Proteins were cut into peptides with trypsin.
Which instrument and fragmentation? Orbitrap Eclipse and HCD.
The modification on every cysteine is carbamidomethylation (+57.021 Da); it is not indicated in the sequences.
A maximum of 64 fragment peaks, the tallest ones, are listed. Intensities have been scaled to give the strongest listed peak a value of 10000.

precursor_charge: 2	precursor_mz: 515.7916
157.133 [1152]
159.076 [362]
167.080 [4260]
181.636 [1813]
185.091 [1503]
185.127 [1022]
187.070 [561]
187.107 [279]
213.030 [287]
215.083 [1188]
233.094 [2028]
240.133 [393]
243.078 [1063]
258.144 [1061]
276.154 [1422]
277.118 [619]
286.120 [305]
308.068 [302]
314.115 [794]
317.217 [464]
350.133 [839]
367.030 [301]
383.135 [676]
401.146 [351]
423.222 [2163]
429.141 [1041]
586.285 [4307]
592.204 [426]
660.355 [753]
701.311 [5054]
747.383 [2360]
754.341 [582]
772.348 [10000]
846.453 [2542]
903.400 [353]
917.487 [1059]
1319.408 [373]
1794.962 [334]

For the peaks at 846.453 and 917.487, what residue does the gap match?
Observed difference: 71.034. Matching residue: alanine (A). Residue mass: 71.037.

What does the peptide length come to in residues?
It contains 10 residues.

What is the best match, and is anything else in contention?
1. LAVSEVDGIK, firm, 99%

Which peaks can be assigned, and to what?
157.133 -> a2, 185.127 -> b2, 317.217 -> y3, 660.355 -> y6, 747.383 -> y7, 846.453 -> y8, 917.487 -> y9
Further peaks fit a co-eluting peptide: EMADYFEK (2+, m/z 516.72): 276.154 -> y2, 423.222 -> y3, 586.285 -> y4, 701.311 -> y5, 772.348 -> y6